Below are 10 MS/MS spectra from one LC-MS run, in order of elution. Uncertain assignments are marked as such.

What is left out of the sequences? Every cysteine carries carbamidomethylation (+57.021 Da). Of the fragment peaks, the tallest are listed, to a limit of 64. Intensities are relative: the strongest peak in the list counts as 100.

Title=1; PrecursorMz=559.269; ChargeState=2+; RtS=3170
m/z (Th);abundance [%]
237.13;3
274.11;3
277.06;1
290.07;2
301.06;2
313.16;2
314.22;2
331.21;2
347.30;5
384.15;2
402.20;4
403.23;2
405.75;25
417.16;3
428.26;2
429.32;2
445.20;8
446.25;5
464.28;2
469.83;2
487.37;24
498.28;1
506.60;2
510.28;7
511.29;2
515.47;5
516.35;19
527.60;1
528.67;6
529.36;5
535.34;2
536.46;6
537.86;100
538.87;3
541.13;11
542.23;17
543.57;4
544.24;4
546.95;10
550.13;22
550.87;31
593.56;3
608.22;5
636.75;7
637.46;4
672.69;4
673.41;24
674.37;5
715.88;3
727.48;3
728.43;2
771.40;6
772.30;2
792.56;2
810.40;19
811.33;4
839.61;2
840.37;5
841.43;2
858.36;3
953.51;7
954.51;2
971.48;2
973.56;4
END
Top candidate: (carb)-TYHYYSLK 0.85
Mods: carbamylation on the N-terminus | Formula: C53H72N12O15
Assignments:
- y3 +SLK, 347.30
- y4 +Y, 510.28
- y5 +Y, 673.41
- y6 +H, 810.40
- y6++, 405.75
- y7 +Y, 973.56
- y7++, 487.37
- b3 +(carb)-TYH, 445.20
- b4 +Y, 608.22
- b5 +Y, 771.40
- b6 +S, 858.36
- b7 +L, 971.48
- b2-H2O, 290.07
- b6-H2O, 840.37
- b7-H2O, 953.51
- a3, 417.16
- p-H2O++, 550.13
- y4 M+1, 511.29
- y5 M+1, 674.37
- b5 M+1, 772.30
- y6 M+1, 811.33
- b6-H2O M+1, 841.43
- b7-H2O M+1, 954.51

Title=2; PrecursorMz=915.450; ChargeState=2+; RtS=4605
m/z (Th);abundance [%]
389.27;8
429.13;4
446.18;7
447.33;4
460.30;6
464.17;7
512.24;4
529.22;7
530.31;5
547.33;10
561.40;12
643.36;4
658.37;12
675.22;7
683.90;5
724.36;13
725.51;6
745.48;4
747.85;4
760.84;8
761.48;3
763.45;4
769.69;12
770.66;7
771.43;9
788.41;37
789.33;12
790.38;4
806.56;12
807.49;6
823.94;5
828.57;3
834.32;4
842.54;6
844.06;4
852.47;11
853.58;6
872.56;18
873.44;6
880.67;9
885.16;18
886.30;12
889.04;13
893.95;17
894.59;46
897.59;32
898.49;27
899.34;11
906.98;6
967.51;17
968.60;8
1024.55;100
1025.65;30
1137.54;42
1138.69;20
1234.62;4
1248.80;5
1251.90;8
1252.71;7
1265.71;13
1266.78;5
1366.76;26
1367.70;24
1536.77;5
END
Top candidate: EYK(carb)TQLGDQYTALEK 0.80 / (carb)-EYKTQLGDQYTALEK 0.10
Assignments for the first candidate:
- y3 +LEK, 389.27
- y4 +A, 460.30
- y5 +T, 561.40
- y6 +Y, 724.36
- y7 +Q, 852.47
- y8 +D, 967.51
- y9 +G, 1024.55
- y10 +L, 1137.54
- y11 +Q, 1265.71
- y12 +T, 1366.76
- y12++, 683.90
- y13++ +K(carb), 769.69
- b3 +EYK(carb), 464.17
- b6 +TQL, 806.56
- b3-H2O, 446.18
- b4-H2O, 547.33
- b6-H2O, 788.41
- b13-H2O, 1536.77
- y6 M+1, 725.51
- b6 M+1, 807.49
- y7 M+1, 853.58
- y8 M+1, 968.60
- y9 M+1, 1025.65
- y10 M+1, 1138.69
- y11 M+1, 1266.78
- y12 M+1, 1367.70

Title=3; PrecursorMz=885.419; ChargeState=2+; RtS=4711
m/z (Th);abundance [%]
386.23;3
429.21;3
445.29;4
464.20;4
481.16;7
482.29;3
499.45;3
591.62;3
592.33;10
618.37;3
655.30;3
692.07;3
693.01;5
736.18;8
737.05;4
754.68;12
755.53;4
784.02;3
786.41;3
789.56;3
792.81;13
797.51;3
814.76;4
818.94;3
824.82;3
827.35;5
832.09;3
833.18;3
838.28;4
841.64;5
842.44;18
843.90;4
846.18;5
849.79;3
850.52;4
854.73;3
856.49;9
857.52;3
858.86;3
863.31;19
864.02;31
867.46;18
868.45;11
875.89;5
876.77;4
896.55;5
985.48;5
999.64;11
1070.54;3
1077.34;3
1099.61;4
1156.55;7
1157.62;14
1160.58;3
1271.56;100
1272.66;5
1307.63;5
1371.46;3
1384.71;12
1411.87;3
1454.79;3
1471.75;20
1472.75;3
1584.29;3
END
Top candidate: GQISIN(deam)GNETYFSNPK 0.95
Mods: deamidation on N6 | Formula: C77H116N20O28
Assignments:
- y4, 445.29
- y5 +F, 592.33
- y7 +TY, 856.49
- y8 +E, 985.48
- y9 +N, 1099.61
- y10 +G, 1156.55
- y11 +N(deam), 1271.56
- y12 +I, 1384.71
- y12++, 693.01
- y13 +S, 1471.75
- y14++ +I, 792.81
- b4, 386.23
- b5 +I, 499.45
- b9-H2O, 896.55
- b11-H2O, 1160.58
- b12-H2O, 1307.63
- y7 M+1, 857.52
- y11 M+1, 1272.66
- y13 M+1, 1472.75

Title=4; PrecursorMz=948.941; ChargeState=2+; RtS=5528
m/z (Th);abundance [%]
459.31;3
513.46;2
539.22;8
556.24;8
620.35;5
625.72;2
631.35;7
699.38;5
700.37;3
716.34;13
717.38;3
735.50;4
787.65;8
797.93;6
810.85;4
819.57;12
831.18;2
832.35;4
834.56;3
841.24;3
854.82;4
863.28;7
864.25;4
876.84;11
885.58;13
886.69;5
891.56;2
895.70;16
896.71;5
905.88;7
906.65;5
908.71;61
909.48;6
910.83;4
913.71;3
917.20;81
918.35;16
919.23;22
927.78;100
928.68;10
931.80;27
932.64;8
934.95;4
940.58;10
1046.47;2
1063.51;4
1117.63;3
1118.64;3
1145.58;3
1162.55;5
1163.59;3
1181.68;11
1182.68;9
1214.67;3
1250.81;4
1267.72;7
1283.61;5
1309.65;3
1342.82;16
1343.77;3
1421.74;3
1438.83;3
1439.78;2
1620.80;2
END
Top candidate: (carb)-ERTGNDAM(ox)EVFEQALK 0.85
Mods: carbamylation on the N-terminus and oxidation on M8 | Formula: C78H125N23O30S
Assignments:
- y6, 735.50
- y7 +V, 834.56
- y10 +AM(ox)E, 1181.68
- b6, 716.34
- b7 +A, 787.65
- b9 +M(ox)E, 1063.51
- b10 +V, 1162.55
- b11 +F, 1309.65
- b12 +E, 1438.83
- b14++ +QA, 819.57
- b6-NH3, 699.38
- b9-NH3, 1046.47
- b10-NH3, 1145.58
- b12-NH3, 1421.74
- b14-NH3, 1620.80
- y10 M+1, 1182.68
- b12 M+1, 1439.78

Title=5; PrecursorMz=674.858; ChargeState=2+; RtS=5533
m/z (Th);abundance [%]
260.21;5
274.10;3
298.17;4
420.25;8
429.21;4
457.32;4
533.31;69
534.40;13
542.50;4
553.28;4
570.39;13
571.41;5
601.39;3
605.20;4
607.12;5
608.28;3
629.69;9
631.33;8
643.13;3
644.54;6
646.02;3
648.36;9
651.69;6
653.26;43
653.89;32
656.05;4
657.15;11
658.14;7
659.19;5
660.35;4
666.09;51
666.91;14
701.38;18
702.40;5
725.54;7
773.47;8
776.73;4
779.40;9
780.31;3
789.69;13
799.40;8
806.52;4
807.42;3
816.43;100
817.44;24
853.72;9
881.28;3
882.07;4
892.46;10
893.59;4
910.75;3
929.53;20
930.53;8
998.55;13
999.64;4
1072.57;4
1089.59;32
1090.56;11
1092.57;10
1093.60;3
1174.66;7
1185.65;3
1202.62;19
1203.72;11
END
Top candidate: (carb)-GRTVIMDLCIK 0.70
Assignments:
- y2 +IK, 260.21
- y3 +C, 420.25
- y4 +L, 533.31
- y5 +D, 648.36
- y6 +M, 779.40
- y7 +I, 892.46
- y9 +TV, 1092.57
- b4, 457.32
- b5 +I, 570.39
- b6 +M, 701.38
- b7 +D, 816.43
- b8 +L, 929.53
- b9 +C, 1089.59
- b10 +I, 1202.62
- y5-NH3, 631.33
- b5-NH3, 553.28
- b7-NH3, 799.40
- b9-NH3, 1072.57
- b10-NH3, 1185.65
- a4, 429.21
- a10, 1174.66
- p-H2O++, 666.09
- y4 M+1, 534.40
- b5 M+1, 571.41
- b6 M+1, 702.40
- y6 M+1, 780.31
- b7 M+1, 817.44
- y7 M+1, 893.59
- b8 M+1, 930.53
- b9 M+1, 1090.56
- y9 M+1, 1093.60
- b10 M+1, 1203.72

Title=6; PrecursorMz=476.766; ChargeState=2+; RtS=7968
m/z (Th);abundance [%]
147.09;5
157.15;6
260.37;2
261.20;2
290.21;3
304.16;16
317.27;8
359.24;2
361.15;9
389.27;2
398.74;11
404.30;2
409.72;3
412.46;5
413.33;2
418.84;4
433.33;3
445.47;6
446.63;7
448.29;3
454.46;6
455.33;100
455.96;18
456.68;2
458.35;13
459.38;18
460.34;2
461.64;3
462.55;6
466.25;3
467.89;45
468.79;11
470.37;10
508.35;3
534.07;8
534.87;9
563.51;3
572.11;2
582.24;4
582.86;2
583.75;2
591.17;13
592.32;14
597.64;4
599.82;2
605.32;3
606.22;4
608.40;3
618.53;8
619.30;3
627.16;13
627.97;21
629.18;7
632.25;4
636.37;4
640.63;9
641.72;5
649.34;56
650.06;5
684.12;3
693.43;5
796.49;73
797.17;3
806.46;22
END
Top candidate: (carb)-IFGFQGLK 0.85
Mods: carbamylation on the N-terminus | Formula: C46H69N11O11
Assignments:
- y1 +K, 147.09
- y3 +GL, 317.27
- y5 +FQ, 592.32
- y6 +G, 649.34
- y7 +F, 796.49
- y7++, 398.74
- b1 +(carb)-I, 157.15
- b2 +F, 304.16
- b3 +G, 361.15
- b4 +F, 508.35
- b5 +Q, 636.37
- b6 +G, 693.43
- b7 +L, 806.46
- p-H2O++, 467.89

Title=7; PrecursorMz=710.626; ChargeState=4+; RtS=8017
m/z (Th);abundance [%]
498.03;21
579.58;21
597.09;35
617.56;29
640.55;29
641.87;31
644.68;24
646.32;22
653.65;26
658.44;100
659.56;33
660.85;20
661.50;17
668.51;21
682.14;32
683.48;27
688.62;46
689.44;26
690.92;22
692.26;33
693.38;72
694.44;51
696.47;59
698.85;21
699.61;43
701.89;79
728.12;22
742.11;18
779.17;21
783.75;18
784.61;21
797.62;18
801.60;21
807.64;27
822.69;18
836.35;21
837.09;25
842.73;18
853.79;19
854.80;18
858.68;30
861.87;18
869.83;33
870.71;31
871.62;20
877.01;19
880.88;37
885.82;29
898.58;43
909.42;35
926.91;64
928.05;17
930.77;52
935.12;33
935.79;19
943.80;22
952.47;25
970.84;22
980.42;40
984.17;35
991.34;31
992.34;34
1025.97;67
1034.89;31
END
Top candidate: no reliable match

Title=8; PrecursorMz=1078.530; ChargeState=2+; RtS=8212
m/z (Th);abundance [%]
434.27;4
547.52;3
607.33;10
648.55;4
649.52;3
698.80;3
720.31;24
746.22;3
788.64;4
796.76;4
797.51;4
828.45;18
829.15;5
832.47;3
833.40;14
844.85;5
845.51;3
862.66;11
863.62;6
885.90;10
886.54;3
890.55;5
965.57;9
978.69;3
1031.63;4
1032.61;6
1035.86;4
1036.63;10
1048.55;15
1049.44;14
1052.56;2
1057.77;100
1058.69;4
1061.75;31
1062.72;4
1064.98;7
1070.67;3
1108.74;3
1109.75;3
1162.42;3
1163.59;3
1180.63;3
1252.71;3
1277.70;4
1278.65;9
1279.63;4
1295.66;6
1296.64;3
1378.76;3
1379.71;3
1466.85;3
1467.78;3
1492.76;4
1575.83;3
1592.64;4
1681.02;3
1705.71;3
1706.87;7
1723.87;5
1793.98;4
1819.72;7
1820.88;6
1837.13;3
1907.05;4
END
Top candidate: (carb)-TLEDRNFEMDTLTLLSSK 0.40
Assignments:
- y4, 434.27
- y5 +L, 547.52
- y6 +T, 648.55
- y8 +TL, 862.66
- y10 +MD, 1108.74
- y15++, 885.90
- b8, 1048.55
- y8-NH3, 845.51
- b8-NH3, 1031.63
- b9-NH3, 1162.42
- b13-NH3, 1592.64
- b14-NH3, 1705.71
- y8 M+1, 863.62

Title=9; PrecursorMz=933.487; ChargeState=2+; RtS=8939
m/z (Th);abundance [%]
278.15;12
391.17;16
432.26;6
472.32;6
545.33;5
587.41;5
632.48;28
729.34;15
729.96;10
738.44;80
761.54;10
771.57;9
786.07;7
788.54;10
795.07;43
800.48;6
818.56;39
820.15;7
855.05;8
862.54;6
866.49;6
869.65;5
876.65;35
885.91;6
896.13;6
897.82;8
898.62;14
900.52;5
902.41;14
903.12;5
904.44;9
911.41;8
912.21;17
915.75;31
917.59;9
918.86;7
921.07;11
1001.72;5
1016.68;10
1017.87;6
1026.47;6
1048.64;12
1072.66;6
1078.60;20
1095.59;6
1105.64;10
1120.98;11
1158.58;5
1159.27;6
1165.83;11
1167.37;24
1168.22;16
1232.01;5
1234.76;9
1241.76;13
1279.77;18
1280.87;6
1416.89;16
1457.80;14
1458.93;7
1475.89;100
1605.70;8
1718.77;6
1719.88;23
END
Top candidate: (carb)-AYLPVNSFLGETVDGIK 0.85
Mods: carbamylation on the N-terminus | Formula: C85H132N20O27
Assignments:
- y4, 432.26
- y6 +TV, 632.48
- y7 +E, 761.54
- y8 +G, 818.56
- y10 +FL, 1078.60
- y11 +S, 1165.83
- y12 +N, 1279.77
- y14 +PV, 1475.89
- y14++, 738.44
- y15++ +L, 795.07
- y16++ +Y, 876.65
- b2 +(carb)-AY, 278.15
- b3 +L, 391.17
- b5 +PV, 587.41
- b7 +NS, 788.54
- b9 +FL, 1048.64
- b10 +G, 1105.64
- b11 +E, 1234.76
- b16, 1719.88
- y8-H2O, 800.48
- y14-H2O, 1457.80
- y15-H2O++, 786.07
- b7-NH3, 771.57
- b8-H2O, 917.59
- b13-H2O, 1416.89
- y12 M+1, 1280.87

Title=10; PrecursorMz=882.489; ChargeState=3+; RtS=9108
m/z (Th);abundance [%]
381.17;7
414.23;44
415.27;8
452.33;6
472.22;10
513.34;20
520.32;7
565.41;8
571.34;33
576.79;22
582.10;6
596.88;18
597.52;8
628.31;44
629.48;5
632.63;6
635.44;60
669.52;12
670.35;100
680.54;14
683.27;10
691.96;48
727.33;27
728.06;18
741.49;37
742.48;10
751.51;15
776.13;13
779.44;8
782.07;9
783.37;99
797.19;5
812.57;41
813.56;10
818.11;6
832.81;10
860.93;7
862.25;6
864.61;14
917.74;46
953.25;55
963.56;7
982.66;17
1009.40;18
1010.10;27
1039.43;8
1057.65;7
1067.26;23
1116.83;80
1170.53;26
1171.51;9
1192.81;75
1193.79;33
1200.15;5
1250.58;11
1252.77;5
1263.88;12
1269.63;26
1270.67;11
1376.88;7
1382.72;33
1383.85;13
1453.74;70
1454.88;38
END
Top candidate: (carb)-HSTGGVGDTTTLVLAPLVAALDVPVAK 0.40
Assignments:
- y4, 414.23
- y5 +V, 513.34
- y6 +D, 628.31
- y7 +L, 741.49
- y8 +A, 812.57
- y10 +VA, 982.66
- y12 +PL, 1192.81
- y12++, 596.88
- y13 +A, 1263.88
- y13++, 632.63
- y14 +L, 1376.88
- b11, 1057.65
- b12 +L, 1170.53
- b13 +V, 1269.63
- b13++, 635.44
- b14 +L, 1382.72
- b14++, 691.96
- b15 +A, 1453.74
- b15++, 727.33
- b16++ +P, 776.13
- b17++ +L, 832.81
- b19++ +VA, 917.74
- b20++ +A, 953.25
- b21++ +L, 1009.40
- b22++ +D, 1067.26
- b23++ +V, 1116.83
- b26++ +PVA, 1250.58
- b11-H2O, 1039.43
- y4 M+1, 415.27
- y6 M+1, 629.48
- y7 M+1, 742.48
- y8 M+1, 813.56
- b12 M+1, 1171.51
- y12 M+1, 1193.79
- b13 M+1, 1270.67
- b14 M+1, 1383.85
- b15 M+1, 1454.88

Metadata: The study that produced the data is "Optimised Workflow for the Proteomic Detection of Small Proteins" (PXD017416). Organism(s): Bacillus subtilis subsp. subtilis str. 168. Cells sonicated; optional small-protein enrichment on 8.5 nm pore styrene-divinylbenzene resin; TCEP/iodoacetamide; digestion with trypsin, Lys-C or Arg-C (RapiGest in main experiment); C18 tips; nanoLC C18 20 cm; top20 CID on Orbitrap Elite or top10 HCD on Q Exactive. Experimental condition: strain: 168 trp+; material: cells; extract: Lys-C digest; method: LTQ Orbitrap Elite, CID. Digested with trypsin. MS2 fragmentation method: CID. Fragment m/z values are accurate only to about 0.5.